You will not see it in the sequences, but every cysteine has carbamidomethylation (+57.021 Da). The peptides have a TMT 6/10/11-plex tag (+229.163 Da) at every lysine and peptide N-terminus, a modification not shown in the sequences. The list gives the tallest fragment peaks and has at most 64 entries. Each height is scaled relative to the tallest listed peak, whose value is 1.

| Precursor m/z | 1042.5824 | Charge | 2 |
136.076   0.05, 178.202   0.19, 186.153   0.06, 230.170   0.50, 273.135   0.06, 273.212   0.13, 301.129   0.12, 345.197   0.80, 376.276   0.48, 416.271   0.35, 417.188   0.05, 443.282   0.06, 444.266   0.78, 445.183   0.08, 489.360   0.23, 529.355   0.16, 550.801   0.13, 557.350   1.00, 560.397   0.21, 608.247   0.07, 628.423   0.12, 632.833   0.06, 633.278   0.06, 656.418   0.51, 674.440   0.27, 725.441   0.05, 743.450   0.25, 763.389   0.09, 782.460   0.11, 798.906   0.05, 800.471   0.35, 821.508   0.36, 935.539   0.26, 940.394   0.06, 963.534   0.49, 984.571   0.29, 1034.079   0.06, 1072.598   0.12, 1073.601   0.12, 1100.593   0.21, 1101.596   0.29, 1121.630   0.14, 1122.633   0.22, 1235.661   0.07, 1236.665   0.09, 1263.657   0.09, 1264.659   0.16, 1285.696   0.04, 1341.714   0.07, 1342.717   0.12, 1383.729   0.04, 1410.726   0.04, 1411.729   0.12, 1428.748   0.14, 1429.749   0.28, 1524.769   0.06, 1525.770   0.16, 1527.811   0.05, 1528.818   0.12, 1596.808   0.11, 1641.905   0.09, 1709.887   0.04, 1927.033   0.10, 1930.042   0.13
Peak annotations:
  557.35 b3
  345.20 b1
  444.27 b2
  656.42 b4
  230.17 tag ion
  963.53 b7
  376.28 y1
  821.51 y5
  800.47 b6
  416.27 a2
  984.57 y6
  1101.60 b8 isotope
  674.44 y4
  935.54 a7
  743.45 b5
  489.36 y2
  1100.59 b8
  560.40 y3
  529.36 a3
  1121.63 y7
  1428.75 y10
  550.80 b8 2+
  1073.60 a8 isotope
  628.42 a4
  301.13 YH internal
  1411.73 y10-NH3
  1072.60 a8
  782.46 b6-H2O
  1236.67 a9 isotope
  1263.66 b9
  445.18 SGYH internal
  1341.71 y9
  1235.66 a9
  1524.77 b11
  273.14 YH-CO internal
  725.44 b5-H2O
  136.08 Y immonium
  1527.81 y11
  1410.73 b10
Possible sequences:
1. DVLVSGYHYFNALK (confidence 99%)
Formula: C93[13C]8H152N20[15N]2O25; Calculated monoisotopic mass: 2083.1508 Da; Precursor error: -0.3 ppm; Share of listed intensity explained: 79%; Bonds covered: 13 of 13; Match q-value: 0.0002; From protein: Sulfotransferase 2A8 (Sult2a8, Q8BGL3); Location: 125-138; Neutral mass: 2083.150 Da; Order taken from the database: none

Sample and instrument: The sample under study is from Mus musculus. Sample details: run type: fraction series; material: liver; genotype: Hlcs floxed; time: 24 h fasted; tmt mix: eGFP-injected control and iCre-injected Hlcs liver knockout; fraction: 12. enzyme=trypsin. Run on Orbitrap Fusion Lumos, fragmented with HCD.